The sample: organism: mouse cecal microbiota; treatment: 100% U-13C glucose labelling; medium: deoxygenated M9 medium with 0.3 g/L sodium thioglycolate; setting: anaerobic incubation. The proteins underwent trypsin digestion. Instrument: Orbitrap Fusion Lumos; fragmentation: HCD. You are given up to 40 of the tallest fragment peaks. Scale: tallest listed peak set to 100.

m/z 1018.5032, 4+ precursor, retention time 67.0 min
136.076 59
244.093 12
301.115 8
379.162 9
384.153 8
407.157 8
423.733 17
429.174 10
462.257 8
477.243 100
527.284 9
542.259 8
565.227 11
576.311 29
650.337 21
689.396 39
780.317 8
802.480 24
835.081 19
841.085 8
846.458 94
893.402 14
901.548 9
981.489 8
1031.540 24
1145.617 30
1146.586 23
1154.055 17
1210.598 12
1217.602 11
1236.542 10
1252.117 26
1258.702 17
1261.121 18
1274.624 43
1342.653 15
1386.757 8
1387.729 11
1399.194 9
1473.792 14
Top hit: DLLNAWSQKPDGIADHTVGSSNLTYIGADGQPVSTSVEK
Est. probability: 0.90
Elemental formula: C176H276N48O63
Calculated monoisotopic mass: 4069.9869 Da
Precursor mass error: -0.8 ppm
Matched intensity: 51%
Cleavages seen: 12 of 38
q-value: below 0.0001
Measured neutral mass: 4069.984 Da
Fragment annotation:
136.076 59 imm Y
244.093 12 internal GAD
301.115 8 internal DGQ
379.162 9 ?
384.153 8 ?
407.157 8 ?
423.733 17 y8++
429.174 10 ?
462.257 8 y4
477.243 100 ?
527.284 9 b5
542.259 8 ?
565.227 11 ?
576.311 29 ?
650.337 21 y6
689.396 39 ?
780.317 8 ?
802.480 24 ?
835.081 19 ?
841.085 8 b24+++
846.458 94 y8
893.402 14 ?
901.548 9 ?
981.489 8 b18++
1031.540 24 y10
1145.617 30 ?
1146.586 23 ?
1154.055 17 b22++
1210.598 12 b23++
1217.602 11 y12
1236.542 10 ?
1252.117 26 b24-H2O++
1258.702 17 ?
1261.121 18 b24++
1274.624 43 y13
1342.653 15 b25++
1386.757 8 ?
1387.729 11 ?
1399.194 9 b26++
1473.792 14 ?